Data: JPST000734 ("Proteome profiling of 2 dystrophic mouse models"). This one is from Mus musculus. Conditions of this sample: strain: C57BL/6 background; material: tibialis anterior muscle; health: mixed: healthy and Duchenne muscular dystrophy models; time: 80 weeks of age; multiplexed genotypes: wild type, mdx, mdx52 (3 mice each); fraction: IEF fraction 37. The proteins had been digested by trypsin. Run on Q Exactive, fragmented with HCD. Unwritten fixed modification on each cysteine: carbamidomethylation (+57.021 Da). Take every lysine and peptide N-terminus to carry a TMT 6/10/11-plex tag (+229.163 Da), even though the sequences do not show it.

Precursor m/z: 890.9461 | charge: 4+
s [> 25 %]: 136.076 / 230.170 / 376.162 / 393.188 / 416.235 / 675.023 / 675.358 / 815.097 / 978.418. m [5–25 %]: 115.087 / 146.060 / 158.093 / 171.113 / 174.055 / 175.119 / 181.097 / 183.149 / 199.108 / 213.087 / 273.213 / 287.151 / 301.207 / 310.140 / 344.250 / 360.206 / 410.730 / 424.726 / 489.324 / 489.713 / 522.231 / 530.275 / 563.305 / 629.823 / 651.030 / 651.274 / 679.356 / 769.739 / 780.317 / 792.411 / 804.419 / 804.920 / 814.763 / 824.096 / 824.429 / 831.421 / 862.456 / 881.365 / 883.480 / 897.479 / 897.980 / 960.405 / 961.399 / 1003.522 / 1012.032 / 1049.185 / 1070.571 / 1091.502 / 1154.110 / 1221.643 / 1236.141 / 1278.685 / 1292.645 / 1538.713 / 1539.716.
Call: ADFREPNAQVSRPIPDIGGGYIPTEEEW[Dioxidation]R - 90%
PTMs: dioxidation on W28; Chemical formula: C154[13C]4H239N42[15N]O51; Theoretical neutral mass: 3559.7535 Da; Error: +0.5 ppm; Share of listed intensity explained: 78%; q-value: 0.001; Species: Mus musculus; Stretches of unproven order: P6-N7, A8-Q9, S11-D16, I17-G20
Annotation: immonium Y 136.076 | y1-NH3 158.093 | int IG 171.113 | y1 175.119 | int PT-H2O 181.097 | int PT 199.108 | int PD 213.087 | tag ion 230.170 | a1 273.213 | b1 301.207 | b4++ 360.206 | y2-NH3 376.162 | y2 393.188 | b2 416.235 | b5++ 424.726 | y7++ 489.713 | y3 522.231 | b7++ 530.275 | b3 563.305 | b9++ 629.823 | y4 651.274 | b16+++ 675.023 | b16+++ iso1 675.358 | b10++ 679.356 | b20+++ 769.739 | y5 780.317 | b12-NH3++ 792.411 | b21+++ 824.096 | b21+++ iso1 824.429 | b5-NH3 831.421 | y6 881.365 | b14-NH3++ 897.479 | b14-NH3++ iso1 897.980 | y7-H2O 960.405 | y7-NH3 961.399 | y7 978.418 | b16-NH3++ 1003.522 | b16++ 1012.032 | y27+++ 1049.185 | y8 1091.502 | b20++ 1154.110 | y13 1538.713 | y13 iso1 1539.716